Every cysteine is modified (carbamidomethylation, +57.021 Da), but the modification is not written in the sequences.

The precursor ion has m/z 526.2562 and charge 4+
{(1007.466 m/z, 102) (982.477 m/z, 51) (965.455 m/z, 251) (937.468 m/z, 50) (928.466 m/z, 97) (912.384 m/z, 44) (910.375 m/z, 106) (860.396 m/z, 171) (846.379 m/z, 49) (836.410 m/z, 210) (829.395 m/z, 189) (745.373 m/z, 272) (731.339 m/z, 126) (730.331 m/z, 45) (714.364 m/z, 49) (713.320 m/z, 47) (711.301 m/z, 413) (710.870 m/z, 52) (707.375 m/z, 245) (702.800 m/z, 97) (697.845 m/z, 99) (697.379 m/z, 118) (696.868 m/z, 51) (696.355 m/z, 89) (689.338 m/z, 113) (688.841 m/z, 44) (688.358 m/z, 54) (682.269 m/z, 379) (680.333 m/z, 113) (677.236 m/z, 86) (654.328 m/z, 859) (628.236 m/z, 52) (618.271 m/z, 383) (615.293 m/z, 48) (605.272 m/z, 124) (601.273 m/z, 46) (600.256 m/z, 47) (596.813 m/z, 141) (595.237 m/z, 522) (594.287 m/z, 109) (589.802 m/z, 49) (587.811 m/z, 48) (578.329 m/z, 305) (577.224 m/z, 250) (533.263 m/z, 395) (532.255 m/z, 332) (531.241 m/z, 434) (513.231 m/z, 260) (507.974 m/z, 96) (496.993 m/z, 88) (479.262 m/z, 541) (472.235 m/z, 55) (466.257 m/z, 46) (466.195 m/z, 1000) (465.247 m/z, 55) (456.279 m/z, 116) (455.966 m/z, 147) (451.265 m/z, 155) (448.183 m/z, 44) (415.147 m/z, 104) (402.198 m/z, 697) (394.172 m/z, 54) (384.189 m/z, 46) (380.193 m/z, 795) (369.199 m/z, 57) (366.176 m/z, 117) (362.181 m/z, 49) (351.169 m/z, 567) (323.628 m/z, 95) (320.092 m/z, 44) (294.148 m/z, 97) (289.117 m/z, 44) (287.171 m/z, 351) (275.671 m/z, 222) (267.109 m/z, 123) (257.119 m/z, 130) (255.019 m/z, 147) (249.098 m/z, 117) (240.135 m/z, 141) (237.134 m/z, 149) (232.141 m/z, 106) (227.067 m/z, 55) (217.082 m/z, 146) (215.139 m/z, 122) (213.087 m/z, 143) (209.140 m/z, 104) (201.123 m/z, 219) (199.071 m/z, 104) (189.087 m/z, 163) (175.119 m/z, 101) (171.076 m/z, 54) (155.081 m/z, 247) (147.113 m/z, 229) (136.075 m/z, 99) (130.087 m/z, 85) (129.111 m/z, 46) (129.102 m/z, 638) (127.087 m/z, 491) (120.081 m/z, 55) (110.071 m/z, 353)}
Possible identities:
- LEHVVEEEKVDISEDGM[Oxidation]K | 0.99
Modifications: oxidation on M17; Bonds covered: 14 of 17; Protein match: Replication factor C subunit 5 (RFC5, P40937); Position in protein: 186-203; Precursor neutral mass: 2100.996 Da
Labelled peaks: immonium H (110.07), y1-18 (129.10), y1-17 (130.09), y1 (147.11), internal-SE-28 (189.09), internal-SE-18 (199.07), internal-IS (201.12), internal-HV-28 (209.14), a2 (215.14), internal-SE (217.08), internal-HV (237.13), b4(2+) (240.14), internal-EH-18 (249.10), internal-EH (267.11), y3-64 (287.17), y5-18(2+) (289.12), y2 (294.15), internal-DGM[Oxidation] (320.09), y3 (351.17), b3-18 (362.18), internal-EHV (366.18), b3 (380.19), y4-64 (402.20), y4-18 (448.18), a4 (451.27), internal-KVDI (456.28), internal-EHVV (465.25), y4 (466.20), b4 (479.26), y5-64 (531.24), y5-18 (577.22), b5 (578.33), b10-18(2+) (587.81), y5 (595.24), b10(2+) (596.81), y6-64 (618.27), b11(2+) (654.33), y6 (682.27), b6 (707.38), b12(2+) (710.87), b13-18(2+) (745.37), b7 (836.41), y8-64 (846.38), y8 (910.38), b8 (965.46)

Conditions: The biological source of the sample is Homo sapiens. Protein digestion was performed with trypsin. Fragmentation mode: HCD.